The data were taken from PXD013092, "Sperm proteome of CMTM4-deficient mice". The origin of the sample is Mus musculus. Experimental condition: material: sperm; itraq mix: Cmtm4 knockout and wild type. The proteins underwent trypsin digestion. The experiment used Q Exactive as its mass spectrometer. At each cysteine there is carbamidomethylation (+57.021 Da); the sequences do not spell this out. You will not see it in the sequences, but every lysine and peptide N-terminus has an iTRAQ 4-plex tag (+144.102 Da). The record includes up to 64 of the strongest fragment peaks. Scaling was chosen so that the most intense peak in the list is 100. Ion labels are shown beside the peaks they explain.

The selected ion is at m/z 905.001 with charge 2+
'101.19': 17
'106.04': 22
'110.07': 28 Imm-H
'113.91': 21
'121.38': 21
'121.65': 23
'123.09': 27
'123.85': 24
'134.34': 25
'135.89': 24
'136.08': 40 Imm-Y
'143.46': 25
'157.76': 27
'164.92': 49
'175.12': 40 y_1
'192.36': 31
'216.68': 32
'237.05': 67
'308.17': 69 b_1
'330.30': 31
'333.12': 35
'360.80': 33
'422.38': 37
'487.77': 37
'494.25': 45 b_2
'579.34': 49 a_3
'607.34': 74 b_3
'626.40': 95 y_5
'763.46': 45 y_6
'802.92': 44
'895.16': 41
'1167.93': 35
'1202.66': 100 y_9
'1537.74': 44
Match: YWLYYLHPILQR
ID confidence: 99%
Modifications: only the fixed ones
Monoisotopic mass: 1807.9895 Da
Intensity explained: 43%
Bond coverage: 6 of 11
From protein: Beta-1,4-galactosyltransferase 1 (B4galt1, P15535)
Residues: 194-205
Protein's organism: Mus musculus